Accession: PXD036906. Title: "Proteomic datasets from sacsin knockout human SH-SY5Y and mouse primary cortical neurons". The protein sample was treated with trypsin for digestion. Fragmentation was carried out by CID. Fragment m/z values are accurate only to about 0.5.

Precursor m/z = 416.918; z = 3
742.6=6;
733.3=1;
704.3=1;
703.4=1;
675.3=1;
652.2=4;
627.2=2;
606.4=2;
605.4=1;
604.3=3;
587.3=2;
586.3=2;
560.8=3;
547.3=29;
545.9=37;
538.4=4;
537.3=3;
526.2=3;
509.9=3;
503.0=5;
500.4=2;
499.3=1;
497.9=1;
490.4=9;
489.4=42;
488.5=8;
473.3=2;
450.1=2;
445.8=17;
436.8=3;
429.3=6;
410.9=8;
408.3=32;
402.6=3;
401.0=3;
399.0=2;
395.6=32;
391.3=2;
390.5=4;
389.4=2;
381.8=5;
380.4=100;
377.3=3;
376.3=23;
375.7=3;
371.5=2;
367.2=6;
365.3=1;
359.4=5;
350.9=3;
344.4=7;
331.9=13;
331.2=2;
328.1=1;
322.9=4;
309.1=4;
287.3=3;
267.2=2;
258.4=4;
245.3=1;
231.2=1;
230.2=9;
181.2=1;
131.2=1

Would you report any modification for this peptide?
Yes. Mods: a TMT 6/10/11-plex tag on the N-terminus and a TMT 6/10/11-plex tag on K7.

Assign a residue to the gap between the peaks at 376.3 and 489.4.
gap=113.1; residue=leucine or isoleucine (L/I); residue mass=113.1

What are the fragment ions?
376.3 = y1 | 377.3 = y1 isotope | 380.4 = y5++ | 445.8 = y6++ | 489.4 = y2 | 586.3 = b3-H2O | 604.3 = b3 | 605.4 = b3 isotope

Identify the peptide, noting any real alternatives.
* (+229.16)-EMNGVLK(+229.16) [95%]

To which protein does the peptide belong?
Malonyl-CoA decarboxylase, mitochondrial (Mlycd, Q99J39), residues 176 to 182.

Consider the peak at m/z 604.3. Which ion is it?
m/z 604.3, ion b3, the first 3 residues (EMN), charge 1+.